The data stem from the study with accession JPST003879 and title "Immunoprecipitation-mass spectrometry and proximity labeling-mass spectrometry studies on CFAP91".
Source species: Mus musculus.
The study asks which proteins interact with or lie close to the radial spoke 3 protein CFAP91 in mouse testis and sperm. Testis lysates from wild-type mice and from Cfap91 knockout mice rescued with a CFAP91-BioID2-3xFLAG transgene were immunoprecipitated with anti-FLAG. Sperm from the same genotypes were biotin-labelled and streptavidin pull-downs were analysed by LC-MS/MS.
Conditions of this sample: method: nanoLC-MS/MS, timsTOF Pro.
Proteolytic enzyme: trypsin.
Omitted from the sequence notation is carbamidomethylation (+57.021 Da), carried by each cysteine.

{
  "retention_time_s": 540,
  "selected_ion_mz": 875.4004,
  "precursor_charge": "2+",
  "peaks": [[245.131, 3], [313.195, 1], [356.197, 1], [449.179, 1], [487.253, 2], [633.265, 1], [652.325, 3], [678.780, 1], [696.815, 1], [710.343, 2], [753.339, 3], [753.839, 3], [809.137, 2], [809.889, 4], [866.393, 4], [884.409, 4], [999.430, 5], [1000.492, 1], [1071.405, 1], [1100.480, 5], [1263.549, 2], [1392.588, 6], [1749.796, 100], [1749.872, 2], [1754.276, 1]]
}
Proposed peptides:
1. MLLEYTDSSYDEKR (99%)
Mods: none
Theoretical neutral mass: 1748.7927 Da
Error: -3.7 ppm
Matched intensity: 89%
Bond coverage: 8 of 13
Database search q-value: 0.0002
Protein match: Glutathione S-transferase Mu 1 (Gstm1, P10649)
Order taken from the database: Y10-R14
Interpreted peaks:
710.343  y5
884.409  y7
999.430  y8
1100.480  y9
1263.549  y10
1392.588  y11
753.339  y12++
809.889  y13++
245.131  b2
487.253  b4
866.393  b7
1749.796  precursor
753.839  y12++ M+1